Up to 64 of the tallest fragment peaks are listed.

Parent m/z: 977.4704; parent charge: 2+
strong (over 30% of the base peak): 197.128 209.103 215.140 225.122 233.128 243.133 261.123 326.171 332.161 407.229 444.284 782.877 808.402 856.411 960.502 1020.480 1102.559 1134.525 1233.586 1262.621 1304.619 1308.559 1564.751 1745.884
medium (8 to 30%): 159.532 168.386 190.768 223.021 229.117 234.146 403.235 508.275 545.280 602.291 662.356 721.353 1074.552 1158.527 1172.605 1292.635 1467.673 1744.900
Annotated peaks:
| m/z | ion |
|---|---|
| 1564.751 | y13+ |
| 1020.480 | y8+ |
| 1134.525 | y9+ |
| 215.140 | a2+ |
| 243.133 | b2+ |
| 332.161 | PYA internal |
| 407.229 | y3+ |
| 233.128 | PY-CO internal |
| 782.877 | y13++ |
| 1304.619 | y11+ |
| 261.123 | PY internal |
| 1233.586 | y10+ |
| 808.402 | y6+ |
| 225.122 | b2-H2O+ |
| 856.411 | y14++ |
| 721.353 | b6+ |
| 508.275 | y4+ |
| 1467.673 | y12+ |
What it could be:
  ELFPYAVNPDHYTPYK, 0.99
Modifications: none | Monoisotopic mass: 1952.9309 Da | Backbone bonds with an ion: 10 of 15 | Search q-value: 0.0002 | Taxon: Homo sapiens | Neutral mass: 1952.926 Da | Residues whose order the peaks leave open: E1-L2, P9-D10, H11-Y12, P14-K16

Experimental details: Species: Homo sapiens. Experimental condition: material: retinal pigment epithelium, organelle-enriched fraction; clinical group: early AMD (Minnesota Grading System stage 2). Digestion: trypsin. Instrument for these spectra: Orbitrap Fusion Lumos.